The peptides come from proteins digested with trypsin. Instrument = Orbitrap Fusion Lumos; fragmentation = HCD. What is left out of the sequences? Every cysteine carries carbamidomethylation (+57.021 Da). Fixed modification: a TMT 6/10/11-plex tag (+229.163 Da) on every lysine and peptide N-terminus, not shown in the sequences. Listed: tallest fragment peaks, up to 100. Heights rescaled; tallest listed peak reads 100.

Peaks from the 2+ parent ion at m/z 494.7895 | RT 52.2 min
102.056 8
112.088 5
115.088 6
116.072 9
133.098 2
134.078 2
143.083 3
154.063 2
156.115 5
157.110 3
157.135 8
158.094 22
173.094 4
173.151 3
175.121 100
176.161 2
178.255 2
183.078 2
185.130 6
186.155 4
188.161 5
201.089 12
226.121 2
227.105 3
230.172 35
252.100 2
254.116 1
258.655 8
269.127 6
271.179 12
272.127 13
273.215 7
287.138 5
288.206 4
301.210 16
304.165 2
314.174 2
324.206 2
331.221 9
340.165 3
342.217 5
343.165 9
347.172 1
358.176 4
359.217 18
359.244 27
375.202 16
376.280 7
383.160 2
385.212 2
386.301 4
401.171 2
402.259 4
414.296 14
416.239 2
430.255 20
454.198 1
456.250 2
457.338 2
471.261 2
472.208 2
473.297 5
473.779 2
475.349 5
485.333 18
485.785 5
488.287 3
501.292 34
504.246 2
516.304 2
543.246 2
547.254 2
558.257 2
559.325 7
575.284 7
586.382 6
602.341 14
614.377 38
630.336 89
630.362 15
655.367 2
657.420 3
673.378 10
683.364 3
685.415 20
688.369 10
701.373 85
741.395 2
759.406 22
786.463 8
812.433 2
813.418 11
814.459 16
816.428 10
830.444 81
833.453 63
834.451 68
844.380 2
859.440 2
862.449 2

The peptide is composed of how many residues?
7 amino acid residues.

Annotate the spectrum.
y1 +R (175.121) | y2 +I (288.206) | y3 +A (359.244) | y4 +E (488.287) | y5 +A (559.325) | y6 +A (630.362) | b1 +E (359.217) | b2 +A (430.255) | b3 +A (501.292) | b4 +E (630.336) | b5 +A (701.373) | b6 +I (814.459) | y1-H2O (157.110) | y1-NH3 (158.094) | y2-NH3 (271.179) | y3-NH3 (342.217) | y4-NH3 (471.261) | b5-H2O (683.364) | a1 (331.221) | a2 (402.259) | a3 (473.297) | a4 (602.341) | a5 (673.378) | a6 (786.463) | precursor-H2O²⁺ (485.785) | AA-CO internal (115.088) | AA internal (143.083) | AI-CO internal (157.135) | AE-CO internal (173.094) | AE-H2O internal (183.078) | AI internal (185.130) | AE internal (201.089) | AAE-H2O internal (254.116) | AAE internal (272.127) | EAI internal (314.174) | AAEA internal (343.165) | AEAI internal (385.212) | imm(E) (102.056) | imm(R-NH3) (112.088) | intact tag (230.172)

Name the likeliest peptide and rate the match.
#1 EAAEAIR - 99%

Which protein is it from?
Diguanylate cyclase (Dhaf_0567, B8FUY7), residues 181 to 187.

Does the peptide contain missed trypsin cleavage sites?
None present.

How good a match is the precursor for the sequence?
Expected m/z 494.7849; deviation +9.3 ppm.

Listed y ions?
y1, y2, y3, y4, y5 and y6.